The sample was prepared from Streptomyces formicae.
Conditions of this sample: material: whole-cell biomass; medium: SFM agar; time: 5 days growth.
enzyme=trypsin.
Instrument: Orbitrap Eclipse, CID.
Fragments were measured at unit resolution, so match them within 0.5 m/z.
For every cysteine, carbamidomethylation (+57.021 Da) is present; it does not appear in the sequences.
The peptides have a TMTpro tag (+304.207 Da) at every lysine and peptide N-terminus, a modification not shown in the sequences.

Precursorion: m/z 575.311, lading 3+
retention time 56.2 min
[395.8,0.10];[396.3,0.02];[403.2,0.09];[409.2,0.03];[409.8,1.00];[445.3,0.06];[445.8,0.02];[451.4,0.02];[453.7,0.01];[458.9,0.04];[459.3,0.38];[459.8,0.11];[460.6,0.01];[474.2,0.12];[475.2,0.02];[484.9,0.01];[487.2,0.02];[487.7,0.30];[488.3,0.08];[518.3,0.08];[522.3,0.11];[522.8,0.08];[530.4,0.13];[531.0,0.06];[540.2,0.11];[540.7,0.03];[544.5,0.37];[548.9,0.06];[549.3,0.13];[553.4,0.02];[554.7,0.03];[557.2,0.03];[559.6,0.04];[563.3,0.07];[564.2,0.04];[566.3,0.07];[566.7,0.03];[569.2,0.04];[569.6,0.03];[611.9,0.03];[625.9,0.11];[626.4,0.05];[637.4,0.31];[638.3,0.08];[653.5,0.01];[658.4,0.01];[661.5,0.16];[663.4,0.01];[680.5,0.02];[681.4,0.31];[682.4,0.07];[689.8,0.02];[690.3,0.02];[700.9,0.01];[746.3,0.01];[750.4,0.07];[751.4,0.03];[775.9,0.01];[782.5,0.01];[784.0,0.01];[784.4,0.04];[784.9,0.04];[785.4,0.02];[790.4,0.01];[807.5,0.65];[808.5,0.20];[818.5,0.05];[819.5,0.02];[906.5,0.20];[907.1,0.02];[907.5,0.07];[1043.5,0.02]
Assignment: NVYHVGIYAGNGR
Confidence in the match: 0.99
Modifications: only the fixed ones
Theoretical neutral mass: 1722.9126 Da
Bonds covered: 8 of 12
Taxon: Streptomyces formicae
Order not shown by the fragments: N1-V2, G10-R13
Peak annotations: 409.8 = b4++ | 807.5 = y8 | 459.3 = b5++ | 544.5 = b7++ | 681.4 = b3 | 637.4 = y6 | 487.7 = b6++ | 808.5 = y8 isotope | 906.5 = y9 | 661.5 = b9++ | 474.2 = y5 | 522.3 = y10++ | 625.9 = b8++ | 403.2 = y4 | 638.3 = y6 isotope | 518.3 = b2 | 750.4 = y7 | 682.4 = b3 isotope | 818.5 = b4 | 751.4 = y7 isotope | 819.5 = b4 isotope | 475.2 = y5 isotope